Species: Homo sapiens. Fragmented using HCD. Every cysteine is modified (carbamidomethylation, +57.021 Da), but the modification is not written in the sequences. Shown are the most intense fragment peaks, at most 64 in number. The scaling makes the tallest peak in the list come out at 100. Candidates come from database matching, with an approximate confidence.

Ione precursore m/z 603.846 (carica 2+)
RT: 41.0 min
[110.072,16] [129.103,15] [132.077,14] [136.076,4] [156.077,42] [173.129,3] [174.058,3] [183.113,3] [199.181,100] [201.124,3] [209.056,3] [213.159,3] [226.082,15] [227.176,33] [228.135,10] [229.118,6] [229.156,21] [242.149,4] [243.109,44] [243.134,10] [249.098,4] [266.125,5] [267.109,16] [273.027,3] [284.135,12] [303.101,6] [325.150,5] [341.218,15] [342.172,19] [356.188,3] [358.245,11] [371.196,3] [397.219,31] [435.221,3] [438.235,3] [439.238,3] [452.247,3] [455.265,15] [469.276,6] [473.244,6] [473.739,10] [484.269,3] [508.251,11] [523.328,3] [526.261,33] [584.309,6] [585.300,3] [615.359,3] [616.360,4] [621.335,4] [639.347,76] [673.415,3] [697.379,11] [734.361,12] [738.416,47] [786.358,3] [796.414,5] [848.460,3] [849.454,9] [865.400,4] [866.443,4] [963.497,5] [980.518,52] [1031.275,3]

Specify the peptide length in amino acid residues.
Number of residues: 10.

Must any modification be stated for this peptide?
No modifications to list.

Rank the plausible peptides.
LINQVLELQH
Certainty: 99%

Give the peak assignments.
y1 156.077
y2 284.135
y3 397.219
y4 526.261
y5 639.347
y6 738.416
y8 980.518
b2 227.176
b3 341.218
b4 469.276
y2-H2O 266.125
y2-NH3 267.109
y4-H2O 508.251
y5-H2O 621.335
y7-H2O 848.460
y7-NH3 849.454
y8-NH3 963.497
b4-NH3 452.247
a2 199.181
VL internal 213.159
IN internal 228.135
LQ internal 242.149
NQ internal 243.109
LE internal 243.134
ELQ internal 371.196
imm. H 110.072

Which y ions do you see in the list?
y1, y2, y3, y4, y5, y6 and y8.